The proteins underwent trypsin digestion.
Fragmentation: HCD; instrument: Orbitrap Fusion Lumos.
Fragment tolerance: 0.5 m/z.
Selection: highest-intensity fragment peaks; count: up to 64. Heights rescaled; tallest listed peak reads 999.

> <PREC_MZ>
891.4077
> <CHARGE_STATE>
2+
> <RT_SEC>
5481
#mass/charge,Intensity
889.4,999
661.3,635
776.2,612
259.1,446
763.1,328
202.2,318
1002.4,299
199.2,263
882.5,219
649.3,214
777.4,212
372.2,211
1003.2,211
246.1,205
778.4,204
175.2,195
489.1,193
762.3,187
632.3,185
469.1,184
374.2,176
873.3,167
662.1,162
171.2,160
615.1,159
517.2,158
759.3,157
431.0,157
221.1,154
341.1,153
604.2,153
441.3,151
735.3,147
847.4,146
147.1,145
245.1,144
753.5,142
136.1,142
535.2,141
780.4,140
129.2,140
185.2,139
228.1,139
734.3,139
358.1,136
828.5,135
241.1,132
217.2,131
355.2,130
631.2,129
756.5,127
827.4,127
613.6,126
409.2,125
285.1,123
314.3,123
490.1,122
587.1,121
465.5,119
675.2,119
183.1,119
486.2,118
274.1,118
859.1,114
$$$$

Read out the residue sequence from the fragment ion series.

A neutral mass of 1780.801 Da follows from the precursor at m/z 891.4077 with charge 2+.

From the C-terminus, the y series, with water plus one proton (19.018) as its origin:
y1 175.2: +156.2 = R
y2 246.1: +70.9 = A
y3 374.2: +128.1 = K/Q
y4 489.1: +114.9 = D
y5 604.2: +115.1 = D
y6 661.3: +57.1 = G
y7 776.2: +114.9 = D
y8 889.4: +113.2 = L/I
y9 1002.4: +113.0 = L/I
Step from the last y ion to MH+: 779.4 = a gap that this step does not resolve

The b-ion series, read from the N-terminus, with a start of 1.007 (one proton):
b2 202.2: +201.2 = a gap (could be N + S, in either order)
b3 259.1: +56.9 = G
b4 372.2: +113.1 = L/I
b5 486.2: +114.0 = N
b6 649.3: +163.1 = Y
b7 780.4: +131.1 = M

Partial sequence: {201.2}GLNYMLLDGDD(K/Q)AR. Leu and Ile weigh the same, so both are written L.

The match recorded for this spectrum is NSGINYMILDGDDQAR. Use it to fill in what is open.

NS accounts for the 201.2 gap (calc. 201.075).
The peptide's calculated mass is 1780.805 Da.

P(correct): 0.99
What each peak is: 889.4 -> y8, 661.3 -> y6, 776.2 -> y7, 259.1 -> b3, 202.2 -> b2, 1002.4 -> y9, 882.5 -> prec-H2O++, 649.3 -> b6, 777.4 -> y7 M+1, 372.2 -> b4, 246.1 -> y2, 175.2 -> y1, 489.1 -> y4, 762.3 -> b7-H2O, 632.3 -> b6-NH3, 469.1 -> b5-NH3, 374.2 -> y3, 662.1 -> y6 M+1, 759.3 -> y7-NH3, 604.2 -> y5, 136.1 -> imm Y, 780.4 -> b7, 228.1 -> y2-H2O, 241.1 -> b3-H2O, 355.2 -> b4-NH3, 631.2 -> b6-H2O, 486.2 -> b5